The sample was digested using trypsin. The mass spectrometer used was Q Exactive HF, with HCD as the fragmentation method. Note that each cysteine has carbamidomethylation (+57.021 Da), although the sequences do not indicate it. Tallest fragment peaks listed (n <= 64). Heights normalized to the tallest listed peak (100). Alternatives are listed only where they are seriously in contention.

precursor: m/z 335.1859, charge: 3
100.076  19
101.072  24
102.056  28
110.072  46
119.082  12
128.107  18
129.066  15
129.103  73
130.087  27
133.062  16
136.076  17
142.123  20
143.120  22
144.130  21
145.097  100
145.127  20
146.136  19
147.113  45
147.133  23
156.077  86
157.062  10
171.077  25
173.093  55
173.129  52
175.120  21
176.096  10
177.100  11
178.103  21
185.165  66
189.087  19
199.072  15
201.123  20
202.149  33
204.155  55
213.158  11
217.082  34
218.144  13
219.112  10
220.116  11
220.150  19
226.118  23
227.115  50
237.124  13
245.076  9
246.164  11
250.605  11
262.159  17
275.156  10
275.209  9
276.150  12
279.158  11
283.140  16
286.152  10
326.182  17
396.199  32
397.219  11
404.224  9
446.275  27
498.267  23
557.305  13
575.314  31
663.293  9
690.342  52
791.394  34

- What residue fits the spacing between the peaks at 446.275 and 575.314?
  Taking the difference yields 129.039, in agreement with glutamate (E), residue mass 129.043.

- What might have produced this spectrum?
  IVTDEGNKK
Probability correct: 0.99
Lower-ranked matches: none close

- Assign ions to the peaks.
  102.056 Imm-E; 129.103 y1-18; 130.087 y1-17; 147.113 y1; 185.165 a2; 213.158 b2; 275.209 y2; 279.158 y5-18^2+; 396.199 y7^2+; 446.275 y4; 557.305 y5-18; 575.314 y5; 690.342 y6; 791.394 y7